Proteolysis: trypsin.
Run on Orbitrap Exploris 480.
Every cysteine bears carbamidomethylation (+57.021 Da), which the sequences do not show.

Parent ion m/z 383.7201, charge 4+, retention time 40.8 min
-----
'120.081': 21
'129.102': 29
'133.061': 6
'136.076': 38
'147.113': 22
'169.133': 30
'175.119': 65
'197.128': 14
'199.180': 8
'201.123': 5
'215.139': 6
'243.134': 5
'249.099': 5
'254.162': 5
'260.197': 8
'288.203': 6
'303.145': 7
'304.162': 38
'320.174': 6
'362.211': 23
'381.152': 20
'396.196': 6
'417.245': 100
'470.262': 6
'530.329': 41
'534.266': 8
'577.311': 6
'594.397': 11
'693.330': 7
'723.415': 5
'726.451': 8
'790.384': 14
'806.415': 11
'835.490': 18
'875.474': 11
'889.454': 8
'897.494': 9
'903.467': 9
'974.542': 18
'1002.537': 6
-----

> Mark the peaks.
175.119 -> y1, 304.162 -> y2, 417.245 -> y3, 530.329 -> y4, 726.451 -> y6, 381.152 -> b3, 693.330 -> b6, 806.415 -> b7, 903.467 -> b8, 1002.537 -> b9, 875.474 -> a8, 974.542 -> a9, 169.133 -> PV-28 internal, 197.128 -> PV internal, 215.139 -> IE-28 internal, 243.134 -> IE internal

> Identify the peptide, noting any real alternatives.
DQHPSKIPVIIER
P(correct): 99%

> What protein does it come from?
Microtubule-associated protein 1 light chain 3 alpha (Map1lc3a, Q6XVN8), residues 25 to 37.

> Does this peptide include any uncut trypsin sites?
Total missed: 1 (after K6).